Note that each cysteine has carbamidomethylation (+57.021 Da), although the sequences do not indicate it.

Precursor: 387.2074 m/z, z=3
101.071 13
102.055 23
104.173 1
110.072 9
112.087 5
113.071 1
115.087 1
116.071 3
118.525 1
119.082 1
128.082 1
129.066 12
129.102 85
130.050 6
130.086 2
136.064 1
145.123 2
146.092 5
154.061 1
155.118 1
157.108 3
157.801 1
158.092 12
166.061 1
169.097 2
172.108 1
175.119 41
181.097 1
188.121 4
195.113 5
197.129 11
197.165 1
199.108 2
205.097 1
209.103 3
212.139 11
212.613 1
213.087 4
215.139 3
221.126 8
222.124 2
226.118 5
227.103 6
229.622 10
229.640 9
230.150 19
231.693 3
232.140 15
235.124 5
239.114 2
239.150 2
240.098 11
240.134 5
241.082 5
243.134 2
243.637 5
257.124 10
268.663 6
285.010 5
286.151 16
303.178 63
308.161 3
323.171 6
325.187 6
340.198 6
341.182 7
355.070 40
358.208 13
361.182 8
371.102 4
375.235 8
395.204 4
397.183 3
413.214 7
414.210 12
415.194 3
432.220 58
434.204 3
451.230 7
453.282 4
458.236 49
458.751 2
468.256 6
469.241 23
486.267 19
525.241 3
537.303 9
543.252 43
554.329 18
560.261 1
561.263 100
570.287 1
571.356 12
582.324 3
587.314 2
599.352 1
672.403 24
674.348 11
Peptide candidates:
* TKQQIEEQR 98%
Mods: none; Calculated monoisotopic mass: 1158.5993 Da; Precursor error: +0.9 ppm; Backbone bonds with an ion: 7 of 8; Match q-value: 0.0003; Species: Mus musculus; Measured neutral mass: 1158.600 Da
Marked peaks: y4 (561.263), y2 (303.178), y3 (432.220), y4-H2O (543.252), y1 (175.119), b4-NH3 (469.241), Imm-E (102.055), b2 (230.150), b4 (486.267), y2-NH3 (286.151), b3 (358.208), Imm-Q (101.071), y3-H2O (414.210), a5 (571.356), y1-NH3 (158.092), y5 (674.348), b2-H2O (212.139), int QQ (257.124), b3-NH3 (341.182), b3-H2O (340.198), b4-H2O (468.256), b4-NH3(2+) (235.124), Imm-R-NH3 (112.087), b4(2+) (243.637), b5-NH3 (582.324), int IE-CO (215.139), y3-NH3 (415.194), y1-H2O (157.108), int IE (243.134), b5 (599.352)

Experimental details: Derived from Mus musculus. Proteins were proteolysed with trypsin. Instrument for these spectra: Q Exactive HF. Fragment m/z values are singly charged equivalents where a charge could be assigned, and as recorded otherwise.